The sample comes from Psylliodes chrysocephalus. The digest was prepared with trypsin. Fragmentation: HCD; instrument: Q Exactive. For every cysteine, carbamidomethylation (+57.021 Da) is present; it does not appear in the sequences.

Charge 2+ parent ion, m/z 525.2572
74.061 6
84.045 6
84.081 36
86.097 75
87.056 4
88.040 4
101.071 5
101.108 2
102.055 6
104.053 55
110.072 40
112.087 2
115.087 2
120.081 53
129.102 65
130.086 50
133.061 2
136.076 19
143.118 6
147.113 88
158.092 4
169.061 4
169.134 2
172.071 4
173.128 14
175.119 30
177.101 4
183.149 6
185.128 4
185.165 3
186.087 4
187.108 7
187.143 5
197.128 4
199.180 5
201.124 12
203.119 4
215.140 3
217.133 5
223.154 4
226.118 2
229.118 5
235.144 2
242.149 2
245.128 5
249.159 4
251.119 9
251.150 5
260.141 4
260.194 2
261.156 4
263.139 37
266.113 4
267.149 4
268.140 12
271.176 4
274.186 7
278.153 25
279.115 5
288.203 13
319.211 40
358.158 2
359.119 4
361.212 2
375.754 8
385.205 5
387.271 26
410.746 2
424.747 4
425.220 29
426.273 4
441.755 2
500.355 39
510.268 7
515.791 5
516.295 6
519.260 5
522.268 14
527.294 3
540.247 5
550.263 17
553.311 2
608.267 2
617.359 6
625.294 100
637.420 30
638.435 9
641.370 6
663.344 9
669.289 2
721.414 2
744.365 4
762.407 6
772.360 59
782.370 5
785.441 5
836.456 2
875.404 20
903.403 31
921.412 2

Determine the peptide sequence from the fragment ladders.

Converting the precursor at m/z 525.2572 (2+) to neutral mass gives 1048.500 Da.

The y-ion series, read from the C-terminus, with a start of 19.018 (water plus a proton):
y1 147.113: +128.095 = K
y2 278.153: +131.040 = M
y3 425.220: +147.067 = F
y4 540.247: +115.027 = D
y5 669.289: +129.042 = E
y6 782.370: +113.081 = L/I
MH+ minus the last y ion: 267.14 = residues left unassigned

For the b series, read from the N-terminus and start from a proton (1.007):
b? 268.140: +267.133 = residues left unassigned
b? 510.268: +242.128 = a gap (could be E + L/I, or K + N, in either order)
b? 625.294: +115.026 = D
b? 772.360: +147.066 = F
b? 903.403: +131.043 = M
From the last b ion to the whole peptide (MH+, less water): 128.09 = K

Together the steps give [267.133]LEDFMK, with each open stretch written as its mass. Each L may be isoleucine.

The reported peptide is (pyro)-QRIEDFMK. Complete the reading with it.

The gap of 267.133 is (pyro)-QR, calculated 267.133.
Peptide mass: 1048.501 Da (calculated).

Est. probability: 99%
Fragment annotation:
147.113  y1
278.153  y2
425.220  y3
540.247  y4
669.289  y5
782.370  y6
268.140  b2
510.268  b4
625.294  b5
772.360  b6
903.403  b7
129.102  y1-H2O
130.086  y1-NH3
260.141  y2-H2O
608.267  b5-NH3
84.045  a1
744.365  a6
875.404  a7
251.119  internal-FM-CO
279.115  internal-FM
358.158  internal-IED
84.081  imm(K-NH3)
86.097  imm(L/I)
88.040  imm(D)
101.071  imm(Q)
101.108  imm(K)
102.055  imm(E)
104.053  imm(M)
112.087  imm(R-NH3)
120.081  imm(F)